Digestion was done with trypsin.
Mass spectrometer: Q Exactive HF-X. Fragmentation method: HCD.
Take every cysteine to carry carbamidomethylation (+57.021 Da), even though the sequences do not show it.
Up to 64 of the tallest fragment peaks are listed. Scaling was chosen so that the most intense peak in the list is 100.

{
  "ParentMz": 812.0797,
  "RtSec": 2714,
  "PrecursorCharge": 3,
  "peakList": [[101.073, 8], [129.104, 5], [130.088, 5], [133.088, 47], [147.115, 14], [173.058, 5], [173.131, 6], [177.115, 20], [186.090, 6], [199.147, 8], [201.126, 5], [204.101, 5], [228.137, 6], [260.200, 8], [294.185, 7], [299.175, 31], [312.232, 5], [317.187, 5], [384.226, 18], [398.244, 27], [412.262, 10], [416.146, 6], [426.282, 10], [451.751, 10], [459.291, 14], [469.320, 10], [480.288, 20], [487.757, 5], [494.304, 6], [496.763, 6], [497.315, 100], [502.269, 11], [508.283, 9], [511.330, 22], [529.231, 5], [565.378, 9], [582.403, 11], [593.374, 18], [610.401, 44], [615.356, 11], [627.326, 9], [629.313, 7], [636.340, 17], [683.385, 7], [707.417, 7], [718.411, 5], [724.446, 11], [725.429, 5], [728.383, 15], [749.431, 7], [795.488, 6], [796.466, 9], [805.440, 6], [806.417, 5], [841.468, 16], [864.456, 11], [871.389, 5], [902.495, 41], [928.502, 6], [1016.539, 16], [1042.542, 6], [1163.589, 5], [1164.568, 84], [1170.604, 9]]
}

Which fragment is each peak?
101.073 -> Imm-Q | 129.104 -> y1-18 | 130.088 -> y1-17 | 147.115 -> y1 | 173.131 -> a2 | 201.126 -> b2 | 260.200 -> y2 | 451.751 -> y8^2 | 627.326 -> b13-18^2 | 629.313 -> b6 | 718.411 -> y6 | 728.383 -> b7 | 805.440 -> y7 | 841.468 -> b8 | 902.495 -> y8 | 928.502 -> b9 | 1016.539 -> y9 | 1042.542 -> b11 | 1170.604 -> b12

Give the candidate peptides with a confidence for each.
SLGAHYVISGGQTM[Oxidation]NPSTEDILK (99%)

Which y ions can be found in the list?
y1, y2, y6, y7, y8 and y9.

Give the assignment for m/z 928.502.
m/z 928.502 is assigned as b9, that is, the first 9 residues (SLGAHYVIS), charge 1+.

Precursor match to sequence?
m/z (calc) = 812.0688; error = +13.4 ppm.